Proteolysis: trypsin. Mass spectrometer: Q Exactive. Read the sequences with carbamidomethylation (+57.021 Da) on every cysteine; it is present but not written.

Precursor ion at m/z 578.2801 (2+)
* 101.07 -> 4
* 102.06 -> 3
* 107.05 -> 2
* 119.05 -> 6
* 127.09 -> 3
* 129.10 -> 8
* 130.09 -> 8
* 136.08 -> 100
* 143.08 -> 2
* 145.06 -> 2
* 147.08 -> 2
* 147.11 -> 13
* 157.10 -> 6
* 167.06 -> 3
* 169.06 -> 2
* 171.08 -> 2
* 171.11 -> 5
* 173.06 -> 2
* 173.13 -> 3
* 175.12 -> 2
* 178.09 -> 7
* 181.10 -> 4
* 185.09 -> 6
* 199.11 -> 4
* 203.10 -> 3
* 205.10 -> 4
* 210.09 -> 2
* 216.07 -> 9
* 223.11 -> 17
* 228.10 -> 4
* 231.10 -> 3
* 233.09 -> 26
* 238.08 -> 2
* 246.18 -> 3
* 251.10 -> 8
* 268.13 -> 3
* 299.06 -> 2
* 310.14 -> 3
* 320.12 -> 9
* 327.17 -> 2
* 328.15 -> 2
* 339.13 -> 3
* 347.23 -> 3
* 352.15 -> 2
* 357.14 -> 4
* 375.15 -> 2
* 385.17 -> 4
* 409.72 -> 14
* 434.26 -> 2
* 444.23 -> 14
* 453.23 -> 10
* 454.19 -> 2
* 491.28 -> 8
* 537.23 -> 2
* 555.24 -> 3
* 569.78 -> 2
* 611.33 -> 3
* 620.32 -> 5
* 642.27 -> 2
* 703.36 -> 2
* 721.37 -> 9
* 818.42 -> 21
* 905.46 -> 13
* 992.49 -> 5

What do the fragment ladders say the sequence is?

The precursor ion (m/z 578.2801, charge 2+) has a neutral mass of 1154.546 Da.

y ladder, read from the C-terminal end, beginning with water plus a proton (19.018):
y1 147.11: +128.09 = K
y2 246.18: +99.07 = V
y3 347.23: +101.05 = T
y4 434.26: +87.03 = S
y5 491.28: +57.02 = G
y6 620.32: +129.04 = E
y7 721.37: +101.05 = T
y8 818.42: +97.05 = P
y9 905.46: +87.04 = S
y10 992.49: +87.03 = S
MH+ exceeds the last y ion by 163.06, corresponding to Y

Sequence matched: YSSPTEGSTVK (theoretical mass 1154.546 Da).

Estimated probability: 99%
Fragment assignments: y1 (147.11), y2 (246.18), y3 (347.23), y4 (434.26), y5 (491.28), y6 (620.32), y7 (721.37), y8 (818.42), y8^2 (409.72), y9 (905.46), y9^2 (453.23), y10 (992.49), b2 (251.10), y1-18 (129.10), y1-17 (130.09), y7-18 (703.36), y9-18^2 (444.23), b2-18 (233.09), b3-18 (320.12), a2 (223.11), a3 (310.14), internal GS (145.06), internal SP-28 (157.10), internal PT-28 (171.11), internal PT-18 (181.10), internal SP (185.09), internal PT (199.11), internal TE-28 (203.10), internal TE (231.10), internal PTE (328.15), internal TEGS (375.15), internal PTEG (385.17), imm E (102.06), imm Y (136.08)